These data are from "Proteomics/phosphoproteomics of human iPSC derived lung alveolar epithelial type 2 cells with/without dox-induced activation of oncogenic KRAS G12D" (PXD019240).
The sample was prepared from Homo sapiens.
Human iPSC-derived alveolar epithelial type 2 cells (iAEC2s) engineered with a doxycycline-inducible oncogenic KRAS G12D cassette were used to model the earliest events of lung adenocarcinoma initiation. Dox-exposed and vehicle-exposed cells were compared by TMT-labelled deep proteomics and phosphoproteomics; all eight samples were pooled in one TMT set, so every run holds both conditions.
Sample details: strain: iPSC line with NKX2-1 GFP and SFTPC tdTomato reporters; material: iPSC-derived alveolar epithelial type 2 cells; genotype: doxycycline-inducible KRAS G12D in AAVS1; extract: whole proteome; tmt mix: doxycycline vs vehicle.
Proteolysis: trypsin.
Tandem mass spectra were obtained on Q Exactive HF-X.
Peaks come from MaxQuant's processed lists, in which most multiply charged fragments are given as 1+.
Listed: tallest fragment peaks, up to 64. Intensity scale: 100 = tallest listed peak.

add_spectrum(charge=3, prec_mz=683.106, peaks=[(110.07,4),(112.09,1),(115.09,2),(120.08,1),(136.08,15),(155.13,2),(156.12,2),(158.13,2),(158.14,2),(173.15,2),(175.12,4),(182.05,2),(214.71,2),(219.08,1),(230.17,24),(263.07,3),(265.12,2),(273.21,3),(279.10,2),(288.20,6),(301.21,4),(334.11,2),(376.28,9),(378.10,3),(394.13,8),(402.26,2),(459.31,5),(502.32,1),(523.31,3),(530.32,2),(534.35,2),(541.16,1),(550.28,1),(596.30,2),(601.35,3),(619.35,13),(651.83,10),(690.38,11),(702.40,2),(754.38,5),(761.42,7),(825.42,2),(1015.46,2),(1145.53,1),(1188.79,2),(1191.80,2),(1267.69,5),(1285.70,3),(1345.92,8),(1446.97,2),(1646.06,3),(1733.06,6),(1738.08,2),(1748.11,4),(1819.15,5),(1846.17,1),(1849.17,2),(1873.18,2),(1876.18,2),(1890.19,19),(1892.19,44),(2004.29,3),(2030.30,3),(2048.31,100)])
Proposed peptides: {"(+229.16)-ATGAATPK(+229.16)K(+229.16)SAK(+229.16)": "fairly high, 90%"}
Mods: a TMT 6/10/11-plex tag on the N-terminus, a TMT 6/10/11-plex tag on K8, a TMT 6/10/11-plex tag on K9 and a TMT 6/10/11-plex tag on K12; Explained intensity: 16%; Cleavages seen: 7 of 11; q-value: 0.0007; Precursor neutral mass: 2046.296 Da; Order not fixed by the main ion series: G3-A4, P7-K9, S10-A11
Assignments: 230.17 intact tag, 273.21 a1, 301.21 b1, 376.28 y1, 402.26 b2, 502.32 a4, 530.32 b4, 534.35 y3, 601.35 b5, 702.40 b6, 1345.92 y6, 1446.97 y7, 1646.06 y10